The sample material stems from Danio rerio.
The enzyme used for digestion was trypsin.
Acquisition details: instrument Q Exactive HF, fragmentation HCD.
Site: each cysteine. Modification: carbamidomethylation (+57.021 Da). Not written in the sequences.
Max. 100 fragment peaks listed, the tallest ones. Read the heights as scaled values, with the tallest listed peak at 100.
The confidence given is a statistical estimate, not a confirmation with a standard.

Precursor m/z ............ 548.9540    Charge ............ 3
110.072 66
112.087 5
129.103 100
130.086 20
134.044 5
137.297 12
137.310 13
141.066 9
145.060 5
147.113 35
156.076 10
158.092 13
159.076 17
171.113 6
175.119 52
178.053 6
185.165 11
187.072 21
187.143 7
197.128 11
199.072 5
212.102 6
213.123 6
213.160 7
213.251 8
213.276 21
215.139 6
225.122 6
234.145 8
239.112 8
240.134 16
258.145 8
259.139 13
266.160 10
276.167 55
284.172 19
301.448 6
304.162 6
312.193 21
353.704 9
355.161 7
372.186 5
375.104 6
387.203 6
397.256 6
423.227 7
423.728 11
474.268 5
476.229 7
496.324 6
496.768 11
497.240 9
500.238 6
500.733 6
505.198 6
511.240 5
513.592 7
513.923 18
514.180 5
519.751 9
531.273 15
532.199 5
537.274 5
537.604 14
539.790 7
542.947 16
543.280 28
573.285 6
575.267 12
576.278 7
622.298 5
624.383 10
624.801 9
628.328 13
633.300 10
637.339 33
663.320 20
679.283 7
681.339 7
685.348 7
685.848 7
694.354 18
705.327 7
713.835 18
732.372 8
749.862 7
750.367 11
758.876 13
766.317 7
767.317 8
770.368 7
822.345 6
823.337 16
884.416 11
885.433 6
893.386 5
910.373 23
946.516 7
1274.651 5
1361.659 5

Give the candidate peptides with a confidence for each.
KENPTEANHQVLHK - 0.99

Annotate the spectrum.
147.113: y1, 284.172: y2, 397.256: y3, 496.324: y4, 624.383: y5, 946.516: y8, 637.339: y11^2, 694.354: y12^2, 758.876: y13^2, 258.145: b2, 372.186: b3, 770.368: b7, 884.416: b8, 511.240: b9^2, 575.267: b10^2, 624.801: b11^2, 1361.659: b12, 681.339: b12^2, 749.862: b13^2, 129.103: y1-18, 130.086: y1-17, 266.160: y2-18, 628.328: y11-18^2, 685.348: y12-18^2, 685.848: y12-17^2, 750.367: y13-17^2, 240.134: b2-18, 355.161: b3-17, 542.947: parent-18^3, 543.280: parent-17^3, 110.072: immonium H

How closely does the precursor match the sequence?
Calculated m/z: 548.9533; error: +1.3 ppm.

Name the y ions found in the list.
y1, y2, y3, y4, y5, y8, y11, y12 and y13.